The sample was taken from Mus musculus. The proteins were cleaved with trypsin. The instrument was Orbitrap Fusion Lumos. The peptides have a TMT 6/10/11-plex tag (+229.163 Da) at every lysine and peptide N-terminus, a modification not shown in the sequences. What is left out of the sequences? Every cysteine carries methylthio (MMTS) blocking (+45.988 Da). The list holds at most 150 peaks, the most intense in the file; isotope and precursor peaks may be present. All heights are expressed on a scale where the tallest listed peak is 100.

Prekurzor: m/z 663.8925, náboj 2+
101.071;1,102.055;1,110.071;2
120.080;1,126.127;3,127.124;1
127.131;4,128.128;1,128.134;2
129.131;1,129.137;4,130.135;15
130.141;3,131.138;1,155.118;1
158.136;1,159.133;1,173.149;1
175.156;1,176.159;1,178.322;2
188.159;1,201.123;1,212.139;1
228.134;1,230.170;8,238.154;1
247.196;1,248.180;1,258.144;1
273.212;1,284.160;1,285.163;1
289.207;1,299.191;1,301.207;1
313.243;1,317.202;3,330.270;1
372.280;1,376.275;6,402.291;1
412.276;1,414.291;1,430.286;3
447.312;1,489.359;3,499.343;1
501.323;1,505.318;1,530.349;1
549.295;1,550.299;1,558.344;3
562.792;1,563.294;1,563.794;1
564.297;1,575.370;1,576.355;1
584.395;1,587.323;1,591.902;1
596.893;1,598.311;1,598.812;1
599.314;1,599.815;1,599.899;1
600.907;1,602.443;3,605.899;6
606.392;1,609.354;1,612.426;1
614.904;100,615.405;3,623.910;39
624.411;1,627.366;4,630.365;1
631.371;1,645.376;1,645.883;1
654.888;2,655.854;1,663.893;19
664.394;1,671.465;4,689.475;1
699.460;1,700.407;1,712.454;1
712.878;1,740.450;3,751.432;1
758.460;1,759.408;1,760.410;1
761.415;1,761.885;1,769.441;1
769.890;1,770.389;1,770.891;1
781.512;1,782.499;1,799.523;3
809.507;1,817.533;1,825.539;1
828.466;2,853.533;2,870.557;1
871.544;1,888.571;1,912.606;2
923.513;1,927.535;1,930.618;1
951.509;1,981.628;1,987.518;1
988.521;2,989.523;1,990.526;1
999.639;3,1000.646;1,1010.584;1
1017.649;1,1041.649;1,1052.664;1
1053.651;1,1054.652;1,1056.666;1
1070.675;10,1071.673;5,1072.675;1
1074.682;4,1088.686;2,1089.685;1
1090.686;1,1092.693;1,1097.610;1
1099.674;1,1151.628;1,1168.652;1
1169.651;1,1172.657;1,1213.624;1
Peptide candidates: {"SLQS(ph)LLK": "almost certain, 99%"}
Mods: phosphorylation on S4; Chemical formula: C51[13C]8H106N11[15N]2O18P; Precursor error: -1.6 ppm; Cleavages seen: 6 of 6; Residues the ladder does not order: none
Peak annotations: {"101.071": "immonium Q", "126.127": "reporter", "127.124": "reporter", "127.131": "reporter", "128.128": "reporter", "128.134": "reporter", "129.131": "reporter", "129.137": "reporter", "130.135": "reporter", "130.141": "reporter", "131.138": "reporter", "230.170": "cleaved tag", "289.207": "a1+", "317.202": "b1+", "376.275": "y1+", "402.291": "a2+", "412.276": "b2-H2O+", "430.286": "b2+", "489.359": "y2+", "530.349": "a3+", "558.344": "b3+", "602.443": "y3+", "614.904": "parent-H3PO4++", "615.405": "parent-H3PO4++ M+1", "627.366": "b4-H3PO4+", "654.888": "parent-H2O++", "663.893": "parent++", "664.394": "parent++ M+1", "671.465": "y4-H3PO4+", "740.450": "b5-H3PO4+", "751.432": "y4-H2O+", "769.441": "y4+", "799.523": "y5-H3PO4+", "853.533": "b6-H3PO4+", "912.606": "y6-H3PO4+", "923.513": "a6+", "951.509": "b6+", "1010.584": "y6+"}